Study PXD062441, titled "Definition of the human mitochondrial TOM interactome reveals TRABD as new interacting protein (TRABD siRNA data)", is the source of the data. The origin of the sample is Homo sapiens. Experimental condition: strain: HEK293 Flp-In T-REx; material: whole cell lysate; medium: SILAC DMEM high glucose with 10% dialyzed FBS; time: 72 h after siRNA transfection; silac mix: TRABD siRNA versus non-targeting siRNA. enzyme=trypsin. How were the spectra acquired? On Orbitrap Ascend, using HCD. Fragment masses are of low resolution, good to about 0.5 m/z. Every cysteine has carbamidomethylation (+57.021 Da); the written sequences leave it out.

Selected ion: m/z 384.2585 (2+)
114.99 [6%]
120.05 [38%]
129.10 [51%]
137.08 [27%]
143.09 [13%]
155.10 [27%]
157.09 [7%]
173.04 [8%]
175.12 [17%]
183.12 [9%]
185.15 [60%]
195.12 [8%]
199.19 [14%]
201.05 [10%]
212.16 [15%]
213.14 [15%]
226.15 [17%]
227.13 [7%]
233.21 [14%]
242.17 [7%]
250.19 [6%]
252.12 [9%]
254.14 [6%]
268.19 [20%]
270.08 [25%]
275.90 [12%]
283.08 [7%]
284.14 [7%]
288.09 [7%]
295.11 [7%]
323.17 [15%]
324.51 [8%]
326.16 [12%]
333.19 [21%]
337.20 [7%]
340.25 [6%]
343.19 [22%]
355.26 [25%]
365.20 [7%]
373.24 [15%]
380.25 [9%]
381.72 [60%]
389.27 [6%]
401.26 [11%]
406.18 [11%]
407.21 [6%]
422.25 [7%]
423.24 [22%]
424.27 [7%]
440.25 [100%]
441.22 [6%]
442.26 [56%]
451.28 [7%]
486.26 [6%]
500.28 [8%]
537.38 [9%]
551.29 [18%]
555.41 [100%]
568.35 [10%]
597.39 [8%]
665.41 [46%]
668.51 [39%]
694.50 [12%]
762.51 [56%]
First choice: VLISSLK(+8)
Estimated confidence: 98%
Chemical formula: C29[13C]6H66N6[15N]2O10
Calculated monoisotopic mass: 766.5044 Da
Precursor error: -2.5 ppm
Intensity explained: 34%
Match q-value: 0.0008
Order not shown by the fragments: none
Labelled peaks:
114.99 [6%] = ?
120.05 [38%] = ?
129.10 [51%] = ?
137.08 [27%] = y1-18
143.09 [13%] = ?
155.10 [27%] = y1
157.09 [7%] = ?
173.04 [8%] = ?
175.12 [17%] = ?
183.12 [9%] = ?
185.15 [60%] = a2
195.12 [8%] = b2-18
199.19 [14%] = ?
201.05 [10%] = ?
212.16 [15%] = ?
213.14 [15%] = b2
226.15 [17%] = ?
227.13 [7%] = ?
233.21 [14%] = ?
242.17 [7%] = ?
250.19 [6%] = y2-18
252.12 [9%] = ?
254.14 [6%] = ?
268.19 [20%] = y2
270.08 [25%] = ?
275.90 [12%] = ?
283.08 [7%] = ?
284.14 [7%] = ?
288.09 [7%] = ?
295.11 [7%] = ?
323.17 [15%] = ?
324.51 [8%] = ?
326.16 [12%] = b3
333.19 [21%] = ?
337.20 [7%] = y3-18
340.25 [6%] = ?
343.19 [22%] = ?
355.26 [25%] = y3
365.20 [7%] = ?
373.24 [15%] = ?
380.25 [9%] = ?
381.72 [60%] = ?
389.27 [6%] = ?
401.26 [11%] = ?
406.18 [11%] = ?
407.21 [6%] = ?
422.25 [7%] = ?
423.24 [22%] = ?
424.27 [7%] = ?
440.25 [100%] = ?
441.22 [6%] = ?
442.26 [56%] = y4
451.28 [7%] = ?
486.26 [6%] = ?
500.28 [8%] = b5
537.38 [9%] = y5-18
551.29 [18%] = ?
555.41 [100%] = y5
568.35 [10%] = ?
597.39 [8%] = ?
665.41 [46%] = ?
668.51 [39%] = y6
694.50 [12%] = ?
762.51 [56%] = ?